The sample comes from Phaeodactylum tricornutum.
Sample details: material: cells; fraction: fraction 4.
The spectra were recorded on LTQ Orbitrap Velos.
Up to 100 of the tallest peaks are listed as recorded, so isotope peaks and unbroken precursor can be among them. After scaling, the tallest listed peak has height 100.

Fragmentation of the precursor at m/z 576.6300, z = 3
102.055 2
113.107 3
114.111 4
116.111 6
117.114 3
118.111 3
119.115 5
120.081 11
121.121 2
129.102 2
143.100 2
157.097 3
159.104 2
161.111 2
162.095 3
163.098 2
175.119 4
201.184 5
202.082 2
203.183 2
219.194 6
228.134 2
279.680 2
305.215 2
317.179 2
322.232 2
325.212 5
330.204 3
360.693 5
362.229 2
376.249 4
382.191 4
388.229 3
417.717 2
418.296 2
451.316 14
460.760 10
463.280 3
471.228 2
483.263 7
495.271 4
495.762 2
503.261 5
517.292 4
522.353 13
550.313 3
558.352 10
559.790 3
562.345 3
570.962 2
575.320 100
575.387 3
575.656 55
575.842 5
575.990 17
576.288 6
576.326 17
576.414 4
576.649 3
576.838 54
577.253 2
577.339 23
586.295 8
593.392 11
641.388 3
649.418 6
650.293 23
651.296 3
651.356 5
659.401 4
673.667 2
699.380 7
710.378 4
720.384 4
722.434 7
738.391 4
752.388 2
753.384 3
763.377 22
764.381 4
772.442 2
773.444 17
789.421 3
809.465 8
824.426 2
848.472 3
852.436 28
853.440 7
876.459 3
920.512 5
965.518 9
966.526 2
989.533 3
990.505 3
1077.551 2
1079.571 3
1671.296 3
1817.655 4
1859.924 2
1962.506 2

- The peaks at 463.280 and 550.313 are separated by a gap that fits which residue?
  The separation is 87.033, consistent with serine (S) at residue mass 87.032.

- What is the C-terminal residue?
  R = arginine.

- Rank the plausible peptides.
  {"[iTRAQ8plex]-ASSTSNLIM[Oxidation]DNVR": 0.99}

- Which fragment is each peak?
  113.11 [reporter], 114.11 [reporter], 116.11 [reporter], 117.11 [reporter], 118.11 [reporter], 119.12 [reporter], 121.12 [reporter], 175.12 [y1], 305.22 [cleaved tag], 376.25 [b1], 382.19 [y6++], 388.23 [y3], 463.28 [b2], 495.76 [y8++], 503.26 [y4], 550.31 [b3], 570.96 [parent-NH3+++], 586.30 [y5-CH4SO], 650.29 [y5], 651.30 [y5 iso1], 651.36 [b4], 699.38 [y6-CH4SO], 720.38 [b5-H2O], 738.39 [b5], 763.38 [y6], 764.38 [y6 iso1], 852.44 [b6], 853.44 [b6 iso1], 876.46 [y7], 965.52 [b7], 966.53 [b7 iso1], 990.51 [y8]

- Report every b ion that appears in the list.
  b1, b2, b3, b4, b5, b6 and b7.

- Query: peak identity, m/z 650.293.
  m/z 650.293 is identified as y5, representing the last 5 residues (MDNVR), charge 1+.

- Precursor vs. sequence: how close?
  Calculated m/z 576.6348 implies an error of -8.4 ppm.